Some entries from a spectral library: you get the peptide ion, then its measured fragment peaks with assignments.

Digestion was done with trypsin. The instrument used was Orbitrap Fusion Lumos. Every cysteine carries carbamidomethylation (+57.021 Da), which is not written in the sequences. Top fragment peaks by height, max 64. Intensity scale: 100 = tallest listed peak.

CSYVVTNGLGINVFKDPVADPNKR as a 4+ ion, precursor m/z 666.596
129.066 <3.7>
129.102 <7.5>
133.043 <7.0> a1
136.076 <15.9> imm Y
143.118 <6.1>
157.061 <5.6>
171.149 <6.8>
173.128 <4.0> internal VT-CO
175.119 <7.0> y1
186.124 <4.4> internal NV-CO
201.123 <3.7> internal VT
214.119 <3.9> internal NV
216.098 <4.3> internal TN
220.075 <13.6> a2
230.059 <6.3> b2-H2O
235.144 <11.3> internal YV-CO
248.070 <15.4> b2
251.102 <3.6> internal SY
263.138 <9.5> internal YV
273.119 <7.8> internal TNG
276.170 <6.0> internal FK
285.155 <10.9> internal NGL
341.179 <5.6> internal KDP
350.170 <4.3> internal SYV
372.189 <3.4> internal VTNG
384.225 <5.1> internal GINV
391.195 <6.0> internal FKD
393.122 <27.0> b3-H2O
411.132 <36.0> b3
482.206 <7.7> a4
490.264 <3.4> internal VFKD
510.201 <17.8> b4
514.309 <100.0> y4
604.309 <8.3>
609.268 <7.6> b5
629.336 <9.2> y5
700.373 <26.1> y6
726.285 <3.5>
774.415 <11.6>
799.438 <6.9> y7
864.354 <4.8> b8-NH3
881.380 <19.6> b8
896.493 <94.1> y8
1011.520 <32.5> y9
1139.616 <18.7> y10
1156.604 <3.5>
1159.604 <6.0>
1258.670 <3.4>
1286.683 <37.3> y11
1385.761 <10.9> y12
1482.770 <4.4> y13-NH3
1499.794 <44.1> y13
1612.887 <12.7> y14
1652.879 <4.7>
1669.900 <72.0> y15
1782.987 <9.0> y16
1840.006 <29.6> y17
1937.016 <8.9> y18-NH3
1954.048 <25.4> y18
2037.074 <5.9> y19-H2O
2038.070 <10.7> y19-NH3
2055.098 <37.0> y19
2137.135 <8.4> y20-NH3
2154.162 <14.0> y20
Reliability: near certain, 99%

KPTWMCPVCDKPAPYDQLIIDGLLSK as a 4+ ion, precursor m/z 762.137
129.102 <30.2> y1-H2O
147.113 <13.0> y1
199.180 <11.7>
215.139 <76.7>
226.155 <12.5> b2
228.134 <23.9>
229.117 <12.3>
234.144 <15.1> y2
243.134 <87.4>
268.165 <23.8>
275.170 <11.8>
286.140 <18.5> internal IDG
327.204 <13.0> b3
341.218 <12.8>
346.208 <33.8>
347.229 <13.4> y3
358.160 <12.5>
359.203 <19.6>
372.176 <54.5>
376.150 <15.5> internal PYD
399.222 <14.9> internal IIDG
445.277 <13.7>
458.749 <14.8>
471.245 <28.5>
517.335 <27.7> y5
632.360 <39.0> y6
636.305 <14.2>
637.309 <15.2>
644.322 <18.6> b5
682.350 <19.1>
738.897 <46.1>
745.444 <88.2> y7
764.372 <15.5>
765.373 <15.9>
783.367 <15.4>
795.438 <32.5>
804.353 <46.7> b6
850.461 <17.6>
850.953 <27.2>
858.529 <44.2> y8
859.469 <43.3>
895.410 <13.6>
896.410 <28.5>
909.002 <83.1>
916.492 <100.0>
947.400 <11.9>
952.511 <12.4>
958.536 <39.1>
971.619 <14.4> y9
1009.493 <23.9>
1014.044 <13.2>
1023.058 <88.5>
1063.555 <29.2>
1087.579 <35.9>
1124.519 <48.6>
1237.608 <28.1>
1363.703 <34.2>
1476.780 <22.0>
1571.703 <34.9> b13
1946.863 <51.0> b16
1963.905 <17.5>
2056.900 <12.6> b17-H2O
2074.914 <60.9> b17
2189.003 <11.9>
Reliability: near certain, 99%